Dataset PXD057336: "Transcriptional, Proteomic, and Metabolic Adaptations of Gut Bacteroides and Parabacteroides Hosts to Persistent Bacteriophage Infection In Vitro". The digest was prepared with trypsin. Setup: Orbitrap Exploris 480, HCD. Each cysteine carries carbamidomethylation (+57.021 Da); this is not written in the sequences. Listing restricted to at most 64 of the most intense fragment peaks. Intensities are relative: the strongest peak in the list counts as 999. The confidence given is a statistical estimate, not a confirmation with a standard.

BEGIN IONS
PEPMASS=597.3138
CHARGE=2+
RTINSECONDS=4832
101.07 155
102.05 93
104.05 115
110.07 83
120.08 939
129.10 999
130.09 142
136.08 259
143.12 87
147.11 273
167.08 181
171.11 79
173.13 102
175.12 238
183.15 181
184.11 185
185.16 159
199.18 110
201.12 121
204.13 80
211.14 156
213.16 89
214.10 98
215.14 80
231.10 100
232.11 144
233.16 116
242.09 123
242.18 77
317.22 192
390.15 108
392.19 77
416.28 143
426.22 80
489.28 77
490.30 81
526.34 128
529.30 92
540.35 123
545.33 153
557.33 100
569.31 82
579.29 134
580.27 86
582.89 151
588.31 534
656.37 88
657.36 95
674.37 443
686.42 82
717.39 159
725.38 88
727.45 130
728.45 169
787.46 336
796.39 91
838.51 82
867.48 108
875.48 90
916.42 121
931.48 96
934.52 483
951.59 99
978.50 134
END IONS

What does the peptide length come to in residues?
A total of 10 residues.

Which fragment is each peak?
a1 at 101.07, Imm-E at 102.05, Imm-M at 104.05, Imm-F at 120.08, y1-18 at 129.10, y1-17 at 130.09, int. GL-28 at 143.12, y1 at 147.11, int. GL at 171.11, a2 at 232.11, b2-18 at 242.09, y2-18 at 242.18, y3 at 317.22, b3-17 at 390.15, y4 at 416.28, y5 at 545.33, p-18^2 at 588.31, y6-18 at 656.37, y6 at 674.37, y7 at 787.46, b8-18 at 916.42, y8 at 934.52

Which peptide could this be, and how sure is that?
#1 QMFLEEVGLK | 99%

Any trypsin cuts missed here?
There are none.

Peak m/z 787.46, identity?
The signal at m/z 787.46 corresponds to y7, namely the last 7 residues (LEEVGLK), charge 1+.